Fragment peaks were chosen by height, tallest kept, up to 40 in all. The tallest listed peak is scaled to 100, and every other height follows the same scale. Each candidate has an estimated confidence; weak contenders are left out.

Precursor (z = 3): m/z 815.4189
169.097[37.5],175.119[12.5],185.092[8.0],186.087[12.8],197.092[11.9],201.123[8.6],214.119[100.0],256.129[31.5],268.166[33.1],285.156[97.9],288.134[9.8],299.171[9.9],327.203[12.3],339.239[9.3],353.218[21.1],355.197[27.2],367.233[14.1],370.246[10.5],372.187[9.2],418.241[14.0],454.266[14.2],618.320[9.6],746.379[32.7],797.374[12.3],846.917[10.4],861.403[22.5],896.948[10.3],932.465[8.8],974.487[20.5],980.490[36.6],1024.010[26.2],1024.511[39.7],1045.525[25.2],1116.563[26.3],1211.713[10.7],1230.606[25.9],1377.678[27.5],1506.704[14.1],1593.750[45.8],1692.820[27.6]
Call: VNAISPAVVSAFNEALDQAEKDR
Probability correct: 99%
Elemental formula: C105H170N30O37; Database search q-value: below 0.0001; Observed mass: 2443.235 Da; Order not fixed by the main ion series: V1-N2, P6-V8, A11-E14, A19-E20, K21-D22
Peak labels:
169.097[37.5] [int(PA)],175.119[12.5] [y1],185.092[8.0] [int(SP)],186.087[12.8] [int(NA)],197.092[11.9] [b2-NH3],201.123[8.6] [int(IS)],214.119[100.0] [b2],256.129[31.5] [int(SPA)],268.166[33.1] [int(PAV)],285.156[97.9] [b3],288.134[9.8] [unknown],299.171[9.9] [int(NAI)],327.203[12.3] [unknown],339.239[9.3] [unknown],353.218[21.1] [unknown],355.197[27.2] [int(SPAV)],367.233[14.1] [int(PAVV)],370.246[10.5] [unknown],372.187[9.2] [unknown],418.241[14.0] [y3],454.266[14.2] [int(PAVVS)],618.320[9.6] [y5],746.379[32.7] [y6],797.374[12.3] [y14++],846.917[10.4] [y15++],861.403[22.5] [y7],896.948[10.3] [unknown],932.465[8.8] [unknown],974.487[20.5] [y8],980.490[36.6] [y18++],1024.010[26.2] [y19++],1024.511[39.7] [y19++ 13C],1045.525[25.2] [y9],1116.563[26.3] [unknown],1211.713[10.7] [unknown],1230.606[25.9] [unknown],1377.678[27.5] [unknown],1506.704[14.1] [y13],1593.750[45.8] [y14],1692.820[27.6] [y15]

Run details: The sample was digested using trypsin. Mass spectrometer: Q Exactive.